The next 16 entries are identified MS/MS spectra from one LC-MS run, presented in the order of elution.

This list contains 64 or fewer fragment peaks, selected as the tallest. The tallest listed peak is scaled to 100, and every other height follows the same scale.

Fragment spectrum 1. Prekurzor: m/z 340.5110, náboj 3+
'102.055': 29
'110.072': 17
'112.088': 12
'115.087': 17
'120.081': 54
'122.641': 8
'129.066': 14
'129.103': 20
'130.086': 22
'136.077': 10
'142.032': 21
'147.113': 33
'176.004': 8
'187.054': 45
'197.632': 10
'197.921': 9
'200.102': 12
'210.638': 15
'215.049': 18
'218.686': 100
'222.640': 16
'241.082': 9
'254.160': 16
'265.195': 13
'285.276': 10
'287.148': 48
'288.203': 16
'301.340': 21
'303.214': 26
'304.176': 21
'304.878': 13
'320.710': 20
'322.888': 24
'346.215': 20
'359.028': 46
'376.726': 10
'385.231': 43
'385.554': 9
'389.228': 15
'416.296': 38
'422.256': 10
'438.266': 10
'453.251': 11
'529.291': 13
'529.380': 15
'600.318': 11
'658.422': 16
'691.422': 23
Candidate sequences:
1) ECEEIIRK 99%
Elemental formula: C42H74N12O15S; Error: -0.5 ppm; Cleavages seen: 5 of 7; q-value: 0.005
Fragment assignments: 147.11: y1, 303.21: y2, 416.30: y3, 529.38: y4, 265.20: y4++, 658.42: y5, 129.10: y1-H2O, 130.09: y1-NH3, 320.71: y5-H2O++, 385.23: y6-H2O++, 215.05: b2-H2O, 102.06: a1, 112.09: imm(R-NH3)

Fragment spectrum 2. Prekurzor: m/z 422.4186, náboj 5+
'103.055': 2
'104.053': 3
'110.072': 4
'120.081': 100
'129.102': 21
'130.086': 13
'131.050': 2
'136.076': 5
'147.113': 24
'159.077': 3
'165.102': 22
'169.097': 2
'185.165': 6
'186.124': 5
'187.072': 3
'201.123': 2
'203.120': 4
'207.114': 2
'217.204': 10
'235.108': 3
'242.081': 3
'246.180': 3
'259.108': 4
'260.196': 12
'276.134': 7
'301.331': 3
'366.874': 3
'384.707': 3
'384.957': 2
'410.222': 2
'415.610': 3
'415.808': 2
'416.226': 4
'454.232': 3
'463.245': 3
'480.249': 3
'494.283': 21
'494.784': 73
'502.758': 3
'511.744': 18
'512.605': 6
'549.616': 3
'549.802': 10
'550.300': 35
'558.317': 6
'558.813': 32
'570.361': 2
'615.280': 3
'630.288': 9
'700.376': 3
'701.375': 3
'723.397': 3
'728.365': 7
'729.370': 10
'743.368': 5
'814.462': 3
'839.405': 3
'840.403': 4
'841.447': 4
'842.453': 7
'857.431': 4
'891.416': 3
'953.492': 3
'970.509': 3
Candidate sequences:
1) NVMVEPHRHEGVFICRGK 90%
Elemental formula: C91H146N30O24S2; Error: -0.1 ppm; Cleavages seen: 5 of 17; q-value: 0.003
Fragment assignments: 147.11: y1, 463.25: y4, 723.40: y6, 480.25: y12+++, 512.61: y13+++, 129.10: y1-H2O, 130.09: y1-NH3, 186.12: a2, 104.05: imm(M), 110.07: imm(H), 120.08: imm(F)

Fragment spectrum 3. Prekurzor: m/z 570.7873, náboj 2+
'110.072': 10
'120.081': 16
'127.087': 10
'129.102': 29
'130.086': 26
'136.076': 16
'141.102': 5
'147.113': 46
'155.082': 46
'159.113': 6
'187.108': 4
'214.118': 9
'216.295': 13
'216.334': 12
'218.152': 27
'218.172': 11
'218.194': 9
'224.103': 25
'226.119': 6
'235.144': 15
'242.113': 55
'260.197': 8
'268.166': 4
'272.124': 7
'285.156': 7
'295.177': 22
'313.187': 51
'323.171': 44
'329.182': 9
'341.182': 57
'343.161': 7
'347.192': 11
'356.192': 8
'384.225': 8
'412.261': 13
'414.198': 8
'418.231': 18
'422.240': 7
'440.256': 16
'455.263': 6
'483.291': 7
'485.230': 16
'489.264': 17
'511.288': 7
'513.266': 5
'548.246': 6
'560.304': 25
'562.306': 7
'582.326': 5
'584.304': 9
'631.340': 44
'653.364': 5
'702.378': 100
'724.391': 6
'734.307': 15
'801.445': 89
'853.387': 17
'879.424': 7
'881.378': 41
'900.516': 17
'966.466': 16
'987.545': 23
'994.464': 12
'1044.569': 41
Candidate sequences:
1) FREDEGFIK 90%
Elemental formula: C52H77N13O16; Error: -0.9 ppm; Cleavages seen: 4 of 8; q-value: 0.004
Fragment assignments: 147.11: y1, 260.20: y2, 548.25: b4, 734.31: b6, 881.38: b7, 994.46: b8, 129.10: y1-H2O, 130.09: y1-NH3, 853.39: a7, 966.47: a8, 120.08: imm(F)

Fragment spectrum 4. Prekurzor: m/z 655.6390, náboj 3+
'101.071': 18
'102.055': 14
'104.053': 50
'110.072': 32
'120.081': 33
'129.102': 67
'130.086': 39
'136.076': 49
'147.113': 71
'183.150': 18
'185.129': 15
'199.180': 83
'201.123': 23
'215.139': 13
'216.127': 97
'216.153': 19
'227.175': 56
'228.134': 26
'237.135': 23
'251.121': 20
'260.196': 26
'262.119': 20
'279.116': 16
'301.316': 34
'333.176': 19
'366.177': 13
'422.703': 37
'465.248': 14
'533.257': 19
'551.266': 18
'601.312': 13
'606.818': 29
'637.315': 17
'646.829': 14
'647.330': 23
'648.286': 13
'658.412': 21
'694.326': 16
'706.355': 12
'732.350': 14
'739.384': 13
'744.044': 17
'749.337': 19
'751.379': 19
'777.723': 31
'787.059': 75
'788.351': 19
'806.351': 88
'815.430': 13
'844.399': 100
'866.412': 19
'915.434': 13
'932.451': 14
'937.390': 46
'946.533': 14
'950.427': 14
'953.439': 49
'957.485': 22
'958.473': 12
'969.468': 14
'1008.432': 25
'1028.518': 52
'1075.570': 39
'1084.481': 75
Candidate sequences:
1) LCRVEQDLAMGTDAEGEK 99%
Elemental formula: C79H133N23O31S2; Error: -1.4 ppm; Cleavages seen: 10 of 17; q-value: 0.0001
Fragment assignments: 147.11: y1, 333.18: y3, 533.26: y5, 648.29: y6, 749.34: y7, 806.35: y8, 937.39: y9, 1008.43: y10, 601.31: b5, 844.40: b7, 422.70: b7++, 957.49: b8, 1028.52: b9, 129.10: y1-H2O, 130.09: y1-NH3, 788.35: y8-H2O, 101.07: imm(Q), 102.06: imm(E), 104.05: imm(M)

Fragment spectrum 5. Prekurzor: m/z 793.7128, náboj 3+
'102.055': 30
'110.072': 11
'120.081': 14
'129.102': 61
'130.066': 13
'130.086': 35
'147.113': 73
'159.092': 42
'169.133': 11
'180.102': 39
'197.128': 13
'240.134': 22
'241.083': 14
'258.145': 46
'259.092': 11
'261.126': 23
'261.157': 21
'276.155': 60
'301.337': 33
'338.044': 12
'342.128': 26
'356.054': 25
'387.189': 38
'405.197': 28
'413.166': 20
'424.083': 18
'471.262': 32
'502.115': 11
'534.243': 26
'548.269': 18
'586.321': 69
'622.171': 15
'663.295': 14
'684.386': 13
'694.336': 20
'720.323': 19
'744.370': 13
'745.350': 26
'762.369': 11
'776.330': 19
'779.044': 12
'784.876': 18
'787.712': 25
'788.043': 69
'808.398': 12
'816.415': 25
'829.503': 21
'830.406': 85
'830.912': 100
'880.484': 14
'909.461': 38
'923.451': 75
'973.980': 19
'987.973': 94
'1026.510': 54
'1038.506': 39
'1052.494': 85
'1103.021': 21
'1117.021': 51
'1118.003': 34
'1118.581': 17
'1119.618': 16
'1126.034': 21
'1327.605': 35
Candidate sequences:
1) GLERTIRDNFGGGNTAWEEEK 90%
Elemental formula: C101H155N31O36; Error: -3.6 ppm; Cleavages seen: 7 of 20; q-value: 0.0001
Fragment assignments: 147.11: y1, 276.16: y2, 405.20: y3, 534.24: y4, 720.32: y5, 471.26: b8++, 744.37: b14++, 830.41: b16++, 923.45: b17++, 987.97: b18++, 1052.49: b19++, 1117.02: b20++, 129.10: y1-H2O, 130.09: y1-NH3, 258.15: y2-H2O, 130.07: y2-NH3++, 387.19: y3-H2O, 787.71: p-H2O+++, 788.04: p-NH3+++, 241.08: int EE-H2O, 259.09: int EE, 102.06: imm(E), 120.08: imm(F), 159.09: imm(W), 830.91: b16++ isotope

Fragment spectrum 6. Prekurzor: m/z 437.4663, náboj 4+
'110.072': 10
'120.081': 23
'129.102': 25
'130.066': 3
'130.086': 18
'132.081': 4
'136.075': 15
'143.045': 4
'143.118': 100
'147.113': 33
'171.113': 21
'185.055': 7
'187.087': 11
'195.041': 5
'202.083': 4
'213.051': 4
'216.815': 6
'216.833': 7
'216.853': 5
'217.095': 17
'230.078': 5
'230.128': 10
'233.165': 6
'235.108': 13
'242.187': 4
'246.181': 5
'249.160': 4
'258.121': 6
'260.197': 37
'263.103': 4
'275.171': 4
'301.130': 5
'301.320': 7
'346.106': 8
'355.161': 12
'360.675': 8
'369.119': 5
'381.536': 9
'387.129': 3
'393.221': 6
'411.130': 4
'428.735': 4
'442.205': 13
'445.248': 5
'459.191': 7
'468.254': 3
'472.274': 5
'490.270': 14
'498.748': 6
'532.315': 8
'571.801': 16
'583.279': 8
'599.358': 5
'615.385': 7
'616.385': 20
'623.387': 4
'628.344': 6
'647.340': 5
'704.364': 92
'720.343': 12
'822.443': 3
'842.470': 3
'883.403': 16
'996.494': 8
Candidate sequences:
1) DNDFIYHDRVPDLK 99%
Elemental formula: C78H115N21O25; Error: -0.7 ppm; Cleavages seen: 9 of 13; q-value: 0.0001
Fragment assignments: 147.11: y1, 260.20: y2, 472.27: y4, 842.47: y7, 490.27: y8++, 571.80: y9++, 381.54: y9+++, 628.34: y10++, 468.25: y11+++, 230.08: b2, 129.10: y1-H2O, 130.09: y1-NH3, 242.19: y2-H2O, 213.05: b2-NH3, 202.08: a2, 110.07: imm(H), 120.08: imm(F), 136.08: imm(Y)

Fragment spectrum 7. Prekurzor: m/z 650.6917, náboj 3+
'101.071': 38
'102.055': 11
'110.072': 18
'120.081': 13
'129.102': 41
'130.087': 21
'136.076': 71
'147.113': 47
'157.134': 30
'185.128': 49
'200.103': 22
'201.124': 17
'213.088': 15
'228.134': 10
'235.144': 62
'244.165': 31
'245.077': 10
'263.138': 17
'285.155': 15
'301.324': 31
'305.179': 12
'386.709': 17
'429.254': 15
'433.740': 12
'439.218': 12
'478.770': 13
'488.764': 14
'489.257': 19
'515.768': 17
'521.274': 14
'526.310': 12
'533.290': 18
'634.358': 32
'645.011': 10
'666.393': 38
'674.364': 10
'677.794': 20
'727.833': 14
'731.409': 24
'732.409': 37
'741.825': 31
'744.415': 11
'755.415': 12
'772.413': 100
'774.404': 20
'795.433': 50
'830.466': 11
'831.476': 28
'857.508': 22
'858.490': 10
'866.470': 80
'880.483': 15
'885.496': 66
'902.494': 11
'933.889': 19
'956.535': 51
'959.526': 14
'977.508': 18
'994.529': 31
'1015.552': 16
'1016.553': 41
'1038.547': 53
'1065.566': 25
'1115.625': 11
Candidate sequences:
1) VATRGLCAIAQAESLRYK 90%
Elemental formula: C84H144N26O25S; Error: +0.8 ppm; Cleavages seen: 7 of 17; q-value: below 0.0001
Fragment assignments: 147.11: y1, 666.39: y5, 795.43: y6, 866.47: y7, 433.74: y7++, 994.53: y8, 1065.57: y9, 533.29: y9++, 772.41: b8, 386.71: b8++, 885.50: b9, 956.54: b10, 478.77: b10++, 129.10: y1-H2O, 130.09: y1-NH3, 977.51: y8-NH3, 488.76: y8-H2O++, 489.26: y8-NH3++, 244.17: a3, 744.42: a8, 645.01: p-NH3+++, 157.13: int AI-CO, 185.13: int AI, 200.10: int AQ, 201.12: int SL, 101.07: imm(Q), 102.06: imm(E), 136.08: imm(Y)

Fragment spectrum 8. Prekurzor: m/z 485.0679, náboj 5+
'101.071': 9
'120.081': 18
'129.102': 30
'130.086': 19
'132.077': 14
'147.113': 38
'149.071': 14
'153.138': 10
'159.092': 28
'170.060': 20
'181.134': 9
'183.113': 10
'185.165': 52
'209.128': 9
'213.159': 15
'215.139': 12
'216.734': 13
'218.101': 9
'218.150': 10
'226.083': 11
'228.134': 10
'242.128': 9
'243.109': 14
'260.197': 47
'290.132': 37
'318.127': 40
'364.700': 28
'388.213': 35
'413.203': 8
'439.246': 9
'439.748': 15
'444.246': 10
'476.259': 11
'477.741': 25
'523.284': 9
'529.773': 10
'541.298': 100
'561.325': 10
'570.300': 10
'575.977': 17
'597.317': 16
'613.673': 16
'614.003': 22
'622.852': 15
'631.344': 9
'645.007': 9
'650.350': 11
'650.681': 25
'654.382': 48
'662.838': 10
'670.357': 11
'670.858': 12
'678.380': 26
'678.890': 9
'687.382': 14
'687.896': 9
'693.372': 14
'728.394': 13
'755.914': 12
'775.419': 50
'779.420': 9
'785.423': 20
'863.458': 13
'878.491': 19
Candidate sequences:
1) VLNQQLTNHIRDTLPNFRNK 90%
Elemental formula: C105H173N35O31; Error: -0.2 ppm; Cleavages seen: 7 of 19; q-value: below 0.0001
Fragment assignments: 147.11: y1, 775.42: y6, 388.21: y6++, 687.38: y11++, 755.91: y12++, 863.46: y14++, 575.98: y14+++, 613.67: y15+++, 213.16: b2, 129.10: y1-H2O, 130.09: y1-NH3, 185.17: a2, 101.07: imm(Q), 120.08: imm(F), 614.00: y15+++ isotope

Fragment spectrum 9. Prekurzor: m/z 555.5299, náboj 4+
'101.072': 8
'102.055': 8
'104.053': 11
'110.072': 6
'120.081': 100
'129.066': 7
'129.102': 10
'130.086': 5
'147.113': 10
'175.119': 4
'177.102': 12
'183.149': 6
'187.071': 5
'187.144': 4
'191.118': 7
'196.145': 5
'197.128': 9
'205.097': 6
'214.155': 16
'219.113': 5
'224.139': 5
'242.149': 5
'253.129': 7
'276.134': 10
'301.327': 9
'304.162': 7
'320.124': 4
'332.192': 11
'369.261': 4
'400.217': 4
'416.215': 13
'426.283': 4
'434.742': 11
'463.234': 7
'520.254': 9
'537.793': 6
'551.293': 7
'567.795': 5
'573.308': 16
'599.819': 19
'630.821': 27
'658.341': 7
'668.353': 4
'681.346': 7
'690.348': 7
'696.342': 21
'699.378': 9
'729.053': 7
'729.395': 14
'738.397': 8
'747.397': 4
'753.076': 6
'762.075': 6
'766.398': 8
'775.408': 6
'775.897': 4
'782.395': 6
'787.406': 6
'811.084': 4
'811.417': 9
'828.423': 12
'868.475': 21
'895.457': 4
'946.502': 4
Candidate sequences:
1) RVLGESGEMDALRIQMEER 99%
Elemental formula: C90H155N29O32S2; Error: +3.2 ppm; Cleavages seen: 9 of 18; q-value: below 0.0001
Fragment assignments: 175.12: y1, 304.16: y2, 537.79: y8++, 573.31: y9++, 630.82: y10++, 696.34: y11++, 369.26: b3, 426.28: b4, 699.38: b7, 828.42: b8, 120.08: b2-NH3++, 101.07: imm(Q), 102.06: imm(E), 104.05: imm(M)

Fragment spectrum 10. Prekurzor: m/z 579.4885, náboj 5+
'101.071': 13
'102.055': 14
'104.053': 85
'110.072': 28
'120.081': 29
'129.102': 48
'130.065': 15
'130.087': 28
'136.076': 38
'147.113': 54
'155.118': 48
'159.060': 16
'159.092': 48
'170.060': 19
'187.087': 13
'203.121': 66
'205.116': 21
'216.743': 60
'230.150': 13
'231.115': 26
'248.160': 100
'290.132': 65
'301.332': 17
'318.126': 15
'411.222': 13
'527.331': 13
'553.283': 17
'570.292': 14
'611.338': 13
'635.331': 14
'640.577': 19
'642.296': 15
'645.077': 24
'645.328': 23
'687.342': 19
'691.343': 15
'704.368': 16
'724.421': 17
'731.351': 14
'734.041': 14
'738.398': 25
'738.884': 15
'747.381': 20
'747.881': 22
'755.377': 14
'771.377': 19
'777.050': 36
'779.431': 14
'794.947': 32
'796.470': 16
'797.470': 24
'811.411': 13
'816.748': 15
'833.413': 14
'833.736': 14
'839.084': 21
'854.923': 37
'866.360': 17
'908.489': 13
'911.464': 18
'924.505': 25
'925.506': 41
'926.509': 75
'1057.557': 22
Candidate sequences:
1) MWENRQNLLSQSHAYQQFLRDTK 90%
Elemental formula: C126H193N39O38S; Error: -1.0 ppm; Cleavages seen: 10 of 22; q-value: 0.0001
Fragment assignments: 147.11: y1, 248.16: y2, 779.43: y6, 635.33: y10++, 747.38: y12++, 811.41: y13++, 854.92: y14++, 570.29: y14+++, 911.46: y15++, 553.28: y22^5, 318.13: b2, 129.10: y1-H2O, 130.09: y1-NH3, 230.15: y2-H2O, 290.13: a2, 101.07: imm(Q), 102.06: imm(E), 104.05: imm(M), 110.07: imm(H), 120.08: imm(F), 136.08: imm(Y), 159.09: imm(W), 747.88: y12++ isotope

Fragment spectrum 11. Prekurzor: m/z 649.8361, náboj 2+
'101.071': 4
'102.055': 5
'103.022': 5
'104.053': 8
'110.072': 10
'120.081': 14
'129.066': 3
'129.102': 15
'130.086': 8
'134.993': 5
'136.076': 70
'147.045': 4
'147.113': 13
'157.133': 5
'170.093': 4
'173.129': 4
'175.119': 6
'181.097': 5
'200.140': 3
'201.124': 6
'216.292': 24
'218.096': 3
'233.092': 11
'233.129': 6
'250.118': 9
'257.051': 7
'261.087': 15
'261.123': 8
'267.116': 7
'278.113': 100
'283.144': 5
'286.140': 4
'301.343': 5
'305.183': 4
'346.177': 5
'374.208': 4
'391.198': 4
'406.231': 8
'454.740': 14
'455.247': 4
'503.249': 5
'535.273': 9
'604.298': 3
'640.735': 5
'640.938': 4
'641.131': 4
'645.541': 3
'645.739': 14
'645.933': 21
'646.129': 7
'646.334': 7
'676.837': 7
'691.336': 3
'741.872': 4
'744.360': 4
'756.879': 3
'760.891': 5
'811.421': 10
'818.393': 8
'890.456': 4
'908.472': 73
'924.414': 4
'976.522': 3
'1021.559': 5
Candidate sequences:
1) YNIPYIETSAK 99%
Elemental formula: C60H91N13O19; Error: +1.7 ppm; Cleavages seen: 7 of 10; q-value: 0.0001
Fragment assignments: 147.11: y1, 305.18: y3, 406.23: y4, 535.27: y5, 811.42: y7, 908.47: y8, 454.74: y8++, 1021.56: y9, 278.11: b2, 391.20: b3, 129.10: y1-H2O, 130.09: y1-NH3, 200.14: y2-H2O, 201.12: y2-NH3, 890.46: y8-H2O, 261.09: b2-NH3, 250.12: a2, 233.13: int PY-CO, 261.12: int PY, 374.21: int IPY, 503.25: int PYIE, 604.30: int PYIET, 102.06: imm(E), 136.08: imm(Y)

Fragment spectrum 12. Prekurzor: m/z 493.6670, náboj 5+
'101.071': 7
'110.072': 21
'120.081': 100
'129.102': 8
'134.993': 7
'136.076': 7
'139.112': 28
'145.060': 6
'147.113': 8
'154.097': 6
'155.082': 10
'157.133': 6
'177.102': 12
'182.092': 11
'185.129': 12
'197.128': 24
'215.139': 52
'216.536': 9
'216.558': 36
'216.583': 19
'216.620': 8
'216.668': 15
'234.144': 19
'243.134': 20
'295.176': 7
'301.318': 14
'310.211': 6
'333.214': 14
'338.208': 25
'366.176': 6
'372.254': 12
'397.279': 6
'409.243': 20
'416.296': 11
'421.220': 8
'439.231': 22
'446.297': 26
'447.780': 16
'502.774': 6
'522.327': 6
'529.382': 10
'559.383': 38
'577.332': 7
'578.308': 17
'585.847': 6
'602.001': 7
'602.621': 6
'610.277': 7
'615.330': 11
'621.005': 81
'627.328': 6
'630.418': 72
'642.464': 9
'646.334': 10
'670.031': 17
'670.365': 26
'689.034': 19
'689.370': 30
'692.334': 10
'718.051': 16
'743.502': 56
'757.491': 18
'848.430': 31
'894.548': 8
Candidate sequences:
1) QALSGFGYRLSDQFHDILIRK 99%
Elemental formula: C112H174N32O31; Error: -1.5 ppm; Cleavages seen: 11 of 20; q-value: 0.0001
Fragment assignments: 147.11: y1, 416.30: y3, 529.38: y4, 642.46: y5, 757.49: y6, 894.55: y7, 447.78: y7++, 602.00: y14+++, 621.01: y15+++, 670.03: y16+++, 689.03: y17+++, 718.05: y18+++, 129.10: y1-H2O, 182.09: b2-H2O, 295.18: b3-H2O, 439.23: b5-H2O, 101.07: a1, 366.18: int HDI, 110.07: imm(H), 120.08: imm(F), 136.08: imm(Y), 670.37: y16+++ isotope, 689.37: y17+++ isotope
Looks chimeric with: EIIALLVSK, 2+, precursor 493.32. Ions: 234.14: y2, 243.13: b2, 333.21: y3, 446.30: y4, 559.38: y5, 630.42: y6, 743.50: y7

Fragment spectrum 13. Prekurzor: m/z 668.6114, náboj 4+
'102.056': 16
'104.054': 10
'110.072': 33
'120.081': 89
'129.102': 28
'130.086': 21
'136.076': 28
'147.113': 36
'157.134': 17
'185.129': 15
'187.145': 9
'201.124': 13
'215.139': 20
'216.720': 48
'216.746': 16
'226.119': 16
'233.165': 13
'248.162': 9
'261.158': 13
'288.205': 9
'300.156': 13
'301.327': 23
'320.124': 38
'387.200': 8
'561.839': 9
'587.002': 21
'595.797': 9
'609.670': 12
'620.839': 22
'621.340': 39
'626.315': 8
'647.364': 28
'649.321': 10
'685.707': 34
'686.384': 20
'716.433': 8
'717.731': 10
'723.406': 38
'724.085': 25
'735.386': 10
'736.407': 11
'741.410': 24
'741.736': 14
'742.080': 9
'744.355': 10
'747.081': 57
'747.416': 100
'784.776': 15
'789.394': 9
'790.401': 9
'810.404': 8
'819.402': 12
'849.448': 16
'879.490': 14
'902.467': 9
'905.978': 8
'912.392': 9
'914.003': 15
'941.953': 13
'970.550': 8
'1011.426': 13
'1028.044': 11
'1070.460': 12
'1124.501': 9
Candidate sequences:
1) GDFIALDLGGSSFRILRVQVNHEK 90%
Elemental formula: C119H191N35O35; Error: -2.9 ppm; Cleavages seen: 8 of 23; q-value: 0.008
Fragment assignments: 147.11: y1, 914.00: y16++, 609.67: y16+++, 970.55: y17++, 647.36: y17+++, 685.71: y18+++, 723.41: y19+++, 747.08: y20+++, 784.78: y21+++, 320.12: b3, 902.47: b9, 129.10: y1-H2O, 130.09: y1-NH3, 300.16: int ALD, 102.06: imm(E), 110.07: imm(H), 120.08: imm(F), 747.42: y20+++ isotope
Looks chimeric with: YTERDASGMLYNLASAIK, 3+, precursor 668.33. Ions: 716.43: y7, 879.49: y8, 1011.43: b9, 1124.50: b10

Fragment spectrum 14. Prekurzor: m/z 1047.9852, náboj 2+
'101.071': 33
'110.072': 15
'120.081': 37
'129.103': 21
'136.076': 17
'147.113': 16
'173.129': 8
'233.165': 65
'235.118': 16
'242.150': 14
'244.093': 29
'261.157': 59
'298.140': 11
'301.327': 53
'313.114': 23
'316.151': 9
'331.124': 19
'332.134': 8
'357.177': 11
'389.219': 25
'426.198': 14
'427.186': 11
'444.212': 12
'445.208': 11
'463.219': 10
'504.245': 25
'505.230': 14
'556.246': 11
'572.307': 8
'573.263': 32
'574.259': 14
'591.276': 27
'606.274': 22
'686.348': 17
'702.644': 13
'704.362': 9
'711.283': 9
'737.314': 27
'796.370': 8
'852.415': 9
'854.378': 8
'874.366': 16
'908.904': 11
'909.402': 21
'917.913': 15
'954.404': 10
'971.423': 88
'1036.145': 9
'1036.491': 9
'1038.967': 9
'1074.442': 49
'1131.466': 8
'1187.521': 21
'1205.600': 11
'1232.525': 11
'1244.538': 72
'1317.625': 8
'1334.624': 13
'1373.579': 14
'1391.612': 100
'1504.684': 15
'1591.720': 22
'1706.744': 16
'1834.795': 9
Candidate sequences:
1) FIQDSIFGLCPHMTEDNK 99%
Elemental formula: C92H139N23O29S2; Error: +0.4 ppm; Cleavages seen: 15 of 17; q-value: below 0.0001
Fragment assignments: 147.11: y1, 505.23: y4, 606.27: y5, 737.31: y6, 874.37: y7, 971.42: y8, 1074.44: y9, 1187.52: y10, 1244.54: y11, 1391.61: y12, 1504.68: y13, 1591.72: y14, 796.37: y14++, 1706.74: y15, 261.16: b2, 389.22: b3, 504.25: b4, 591.28: b5, 704.36: b6, 1834.80: b16, 917.91: b16++, 129.10: y1-H2O, 954.40: y8-NH3, 1373.58: y12-H2O, 573.26: b5-H2O, 574.26: b5-NH3, 686.35: b6-H2O, 908.90: b16-H2O++, 909.40: b16-NH3++, 233.17: a2, 1038.97: p-H2O++, 235.12: int PH, 242.15: int IQ, 244.09: int QD, 298.14: int DSI-H2O, 313.11: int QDS-H2O, 316.15: int DSI, 331.12: int QDS, 357.18: int IQD, 444.21: int IQDS, 463.22: int DSIF, 101.07: imm(Q), 110.07: imm(H), 120.08: imm(F)

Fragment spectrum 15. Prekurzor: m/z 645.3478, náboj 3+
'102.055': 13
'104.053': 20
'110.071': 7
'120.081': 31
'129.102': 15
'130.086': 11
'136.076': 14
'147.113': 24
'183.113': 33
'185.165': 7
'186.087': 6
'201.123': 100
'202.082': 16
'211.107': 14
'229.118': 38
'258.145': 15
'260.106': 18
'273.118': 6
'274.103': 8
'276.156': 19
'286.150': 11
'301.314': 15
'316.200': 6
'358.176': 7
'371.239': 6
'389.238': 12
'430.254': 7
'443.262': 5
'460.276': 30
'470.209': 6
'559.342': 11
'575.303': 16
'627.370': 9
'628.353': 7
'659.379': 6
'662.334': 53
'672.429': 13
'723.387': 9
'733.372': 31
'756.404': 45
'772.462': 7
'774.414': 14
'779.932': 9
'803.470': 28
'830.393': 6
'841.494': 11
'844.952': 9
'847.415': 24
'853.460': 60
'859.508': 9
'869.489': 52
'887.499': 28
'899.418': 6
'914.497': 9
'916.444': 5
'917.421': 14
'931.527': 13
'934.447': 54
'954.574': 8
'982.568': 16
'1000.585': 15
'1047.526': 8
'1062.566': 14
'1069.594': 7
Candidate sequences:
1) EVFIRELISNASDALEK 99%
Elemental formula: C85H140N22O29; Error: +3.1 ppm; Cleavages seen: 14 of 16; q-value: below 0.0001
Fragment assignments: 147.11: y1, 276.16: y2, 389.24: y3, 460.28: y4, 575.30: y5, 662.33: y6, 733.37: y7, 847.42: y8, 934.45: y9, 1047.53: y10, 723.39: y13++, 779.93: y14++, 853.46: y15++, 229.12: b2, 774.41: b6, 887.50: b7, 1000.59: b8, 129.10: y1-H2O, 130.09: y1-NH3, 258.15: y2-H2O, 830.39: y8-NH3, 916.44: y9-H2O, 917.42: y9-NH3, 844.95: y15-NH3++, 211.11: b2-H2O, 358.18: b3-H2O, 756.40: b6-H2O, 869.49: b7-H2O, 982.57: b8-H2O, 1069.59: b9-H2O, 102.06: a1, 201.12: a2, 859.51: a7, 186.09: int NA, 202.08: int SN, 273.12: int SNA, 274.10: int ASD, 286.15: int RE, 120.08: imm(F)
Looks chimeric with: EVMQMLVELAK, 2+, precursor 645.85. Ions: 559.34: y5, 672.43: y6, 803.47: y7, 931.53: y8, 1062.57: y9

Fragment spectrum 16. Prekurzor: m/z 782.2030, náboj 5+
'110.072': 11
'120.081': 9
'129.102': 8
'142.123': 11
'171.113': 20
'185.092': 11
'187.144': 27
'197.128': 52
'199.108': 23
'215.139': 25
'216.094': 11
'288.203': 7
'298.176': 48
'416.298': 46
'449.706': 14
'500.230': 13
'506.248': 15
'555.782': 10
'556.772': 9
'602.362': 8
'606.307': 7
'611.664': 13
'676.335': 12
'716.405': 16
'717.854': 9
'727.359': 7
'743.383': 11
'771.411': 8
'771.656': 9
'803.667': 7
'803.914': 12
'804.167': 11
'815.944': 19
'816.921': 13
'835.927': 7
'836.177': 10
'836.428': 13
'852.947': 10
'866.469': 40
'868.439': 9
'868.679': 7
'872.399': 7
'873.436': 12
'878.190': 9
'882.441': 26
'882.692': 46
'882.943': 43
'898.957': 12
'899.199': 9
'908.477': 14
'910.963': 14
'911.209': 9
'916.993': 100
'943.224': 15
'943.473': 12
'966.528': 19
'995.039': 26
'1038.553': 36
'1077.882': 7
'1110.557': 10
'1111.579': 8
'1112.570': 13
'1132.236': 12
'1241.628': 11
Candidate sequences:
1) LTTPTYGDLNHLVSATM(+15.99)SGVTTCLRFPGQLNADLRK 90%
Elemental formula: C169H276N48O54S2; Error: +0.5 ppm; Cleavages seen: 11 of 35; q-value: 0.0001
Fragment assignments: 416.30: y3, 602.36: y5, 716.41: y6, 815.94: y14++, 866.47: y15++, 916.99: y16++, 611.66: y16+++, 966.53: y17++, 995.04: y18++, 1038.55: y19++, 1241.63: y23++, 215.14: b2, 129.10: y1-H2O, 908.48: y16-NH3++, 197.13: b2-H2O, 298.18: b3-H2O, 187.14: a2, 171.11: int TP-CO, 199.11: int TP, 110.07: imm(H), 120.08: imm(F)

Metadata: The sample was sourced from Mus musculus. Sample details: strain: C57BL/10J; extract: SDS lysate, MED FASP LysC and trypsin digest. The protease here was trypsin. The fragmentation method was HCD, and the measurements were made on Q Exactive HF.